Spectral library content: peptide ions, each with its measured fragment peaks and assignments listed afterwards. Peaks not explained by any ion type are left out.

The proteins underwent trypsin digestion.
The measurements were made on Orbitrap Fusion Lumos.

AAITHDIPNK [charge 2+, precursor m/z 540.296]
110.071=20%[imm(H)] 115.086=13%[a2] 129.102=45%[y1-H2O] 130.086=15%[y1-NH3] 143.081=12%[b2]
147.112=21%[y1] 211.144=5%[int IP] 212.103=17%[int PN] 215.139=9%[int IT] 225.097=12%[int HD-CO]
239.113=11%[int TH] 244.129=7%[y2-NH3] 253.093=13%[int HD] 256.165=12%[b3] 261.155=18%[y2]
340.199=7%[y3-H2O] 341.179=11%[y3-NH3] 354.140=28%[int THD] 357.212=6%[b4] 358.208=87%[y3]
366.176=16%[int HDI] 403.711=4%[y7-H2O++] 467.221=37%[int ITHD] 471.291=20%[y4] 476.264=5%[b5-H2O]
586.314=22%[y5] 591.289=5%[b6-H2O] 609.298=72%[b6] 694.388=9%[a7] 704.366=11%[b7-H2O]
722.380=87%[b7] 807.400=4%[y7-NH3] 824.424=100%[y7] 933.472=4%[b9] 934.476=4%[b9 isotope]
937.506=33%[y8] 1008.547=20%[y9]
Match probability: 99%

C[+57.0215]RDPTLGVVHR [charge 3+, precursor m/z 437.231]
110.071=12%[imm(H)] 112.087=2%[imm(R-NH3)] 156.592=3%[y2++] 158.092=5%[y1-NH3] 171.112=3%[int LG]
175.119=66%[y1] 206.125=8%[y3++] 216.586=5%[b3++] 237.134=4%[int VH] 284.170=5%[y5++]
295.150=9%[y2-NH3] 300.112=3%[b2-NH3] 312.177=20%[y2] 315.638=3%[b5++] 317.139=5%[b2]
393.221=8%[int GVVH] 400.691=2%[b7++] 411.245=43%[y3] 415.139=5%[b3-NH3] 432.164=41%[b3]
510.314=14%[y4] 529.216=6%[b4] 550.307=8%[y5-NH3] 567.334=100%[y5] 602.271=26%[a5]
612.254=53%[b5-H2O] 630.264=53%[b5] 680.418=25%[y6] 715.350=6%[a6] 743.348=5%[b6]
772.378=2%[a7] 781.469=2%[y7] 800.370=25%[b7]
Match probability: 99%